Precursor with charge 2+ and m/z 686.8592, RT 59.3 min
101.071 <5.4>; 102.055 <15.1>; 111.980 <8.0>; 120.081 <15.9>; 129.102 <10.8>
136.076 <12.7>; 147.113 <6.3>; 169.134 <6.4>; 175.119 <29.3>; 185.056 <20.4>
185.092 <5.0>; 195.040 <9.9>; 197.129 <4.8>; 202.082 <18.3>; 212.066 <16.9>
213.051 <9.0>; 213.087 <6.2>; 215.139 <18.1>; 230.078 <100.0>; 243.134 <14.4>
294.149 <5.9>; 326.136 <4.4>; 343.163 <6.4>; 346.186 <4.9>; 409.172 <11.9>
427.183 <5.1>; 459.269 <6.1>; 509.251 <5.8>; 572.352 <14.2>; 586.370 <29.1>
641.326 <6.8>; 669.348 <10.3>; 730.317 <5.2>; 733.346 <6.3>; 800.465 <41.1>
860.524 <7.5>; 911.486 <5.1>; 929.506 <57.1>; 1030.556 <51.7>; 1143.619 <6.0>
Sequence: DNLTEDVNALIR
ID confidence: 0.99
Other candidates: n/a
Backbone bonds with an ion: 6 of 11 | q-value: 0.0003 | Measured neutral mass: 1371.704 Da | Residues whose order the peaks leave open: D1-N2, D6-V7, N8-I11
Peak labels: 230.078 (b2), 929.506 (y8), 1030.556 (y9), 800.465 (y7), 175.119 (y1), 586.370 (y5), 202.082 (a2), 215.139 (int. LT), 212.066 (b2-H2O), 102.055 (immonium E), 213.051 (b2-NH3), 343.163 (b3), 427.183 (b4-NH3), 911.486 (y8-H2O), 197.129 (int. LT-H2O), 326.136 (b3-NH3)

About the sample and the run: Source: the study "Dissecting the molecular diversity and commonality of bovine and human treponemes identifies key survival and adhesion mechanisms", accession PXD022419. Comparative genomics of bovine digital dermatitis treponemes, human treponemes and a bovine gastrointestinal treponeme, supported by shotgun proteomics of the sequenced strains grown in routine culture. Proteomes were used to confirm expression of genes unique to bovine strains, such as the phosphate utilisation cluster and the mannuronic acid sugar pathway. Conditions of this sample: organism: Treponema pedis; material: cell pellet. The proteins underwent trypsin digestion. Tandem mass spectra were obtained on Q Exactive.